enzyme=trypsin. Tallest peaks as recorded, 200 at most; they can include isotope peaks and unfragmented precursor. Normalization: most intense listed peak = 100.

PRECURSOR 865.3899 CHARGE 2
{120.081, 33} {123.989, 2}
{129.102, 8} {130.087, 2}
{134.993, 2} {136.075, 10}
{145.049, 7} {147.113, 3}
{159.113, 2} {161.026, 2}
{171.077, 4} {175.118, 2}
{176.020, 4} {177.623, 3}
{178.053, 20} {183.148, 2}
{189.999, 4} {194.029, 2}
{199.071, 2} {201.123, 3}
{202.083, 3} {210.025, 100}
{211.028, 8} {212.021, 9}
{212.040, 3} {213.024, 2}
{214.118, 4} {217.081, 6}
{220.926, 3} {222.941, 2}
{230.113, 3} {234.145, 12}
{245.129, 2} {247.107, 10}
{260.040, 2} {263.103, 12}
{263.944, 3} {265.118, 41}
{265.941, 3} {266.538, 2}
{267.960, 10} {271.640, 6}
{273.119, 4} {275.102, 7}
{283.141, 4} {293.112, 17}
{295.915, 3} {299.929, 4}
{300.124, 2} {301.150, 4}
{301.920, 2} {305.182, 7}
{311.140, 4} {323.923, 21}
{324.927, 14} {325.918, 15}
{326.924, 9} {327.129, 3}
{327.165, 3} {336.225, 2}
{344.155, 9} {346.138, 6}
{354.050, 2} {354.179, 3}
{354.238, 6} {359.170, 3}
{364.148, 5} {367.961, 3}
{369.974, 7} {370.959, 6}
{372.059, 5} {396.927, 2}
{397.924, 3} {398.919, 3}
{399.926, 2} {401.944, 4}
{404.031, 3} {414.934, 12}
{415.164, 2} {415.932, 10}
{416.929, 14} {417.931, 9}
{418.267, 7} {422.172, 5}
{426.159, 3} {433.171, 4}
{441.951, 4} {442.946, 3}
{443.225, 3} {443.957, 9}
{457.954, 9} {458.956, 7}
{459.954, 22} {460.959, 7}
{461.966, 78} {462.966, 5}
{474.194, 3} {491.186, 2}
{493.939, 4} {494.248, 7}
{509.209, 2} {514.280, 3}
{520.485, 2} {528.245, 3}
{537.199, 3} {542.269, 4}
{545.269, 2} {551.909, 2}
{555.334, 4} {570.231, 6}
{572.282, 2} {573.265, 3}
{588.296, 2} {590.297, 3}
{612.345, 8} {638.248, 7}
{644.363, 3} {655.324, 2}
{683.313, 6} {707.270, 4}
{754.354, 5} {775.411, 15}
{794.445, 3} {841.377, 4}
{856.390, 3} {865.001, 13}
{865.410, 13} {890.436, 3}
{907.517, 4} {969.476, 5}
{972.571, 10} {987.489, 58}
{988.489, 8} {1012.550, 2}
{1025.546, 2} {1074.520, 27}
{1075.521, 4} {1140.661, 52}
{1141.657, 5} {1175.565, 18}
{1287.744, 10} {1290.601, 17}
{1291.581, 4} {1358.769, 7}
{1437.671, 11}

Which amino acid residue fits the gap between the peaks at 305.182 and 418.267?
Gap 113.085: leucine or isoleucine (L/I), residue mass 113.084.

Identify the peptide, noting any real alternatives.
EYFDTSPDYGHLASK - high

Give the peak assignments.
y1 147.113 | y2 234.145 | y3 305.182 | y4 418.267 | y6 612.345 | y7 775.411 | y8 890.436 | y9 987.489 | y9(2+) 494.248 | y10 1074.520 | y11 1175.565 | y12 1290.601 | y13 1437.671 | b2 293.112 | y1-18 129.102 | y1-17 130.087 | y9-18 969.476 | b2-18 275.102 | b3-18 422.172 | b4-18 537.199 | b5-18 638.248 | a2 265.118 | parent-18(2+) 856.390 | internal FDT-18 346.138 | internal FDT 364.148 | internal PDYG 433.171 | internal PDYGH 570.231 | internal PDYGHL 683.313 | imm(F) 120.081 | imm(Y) 136.075 | y9+i 988.489 | y10+i 1075.521

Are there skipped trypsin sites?
Missed cleavages: none.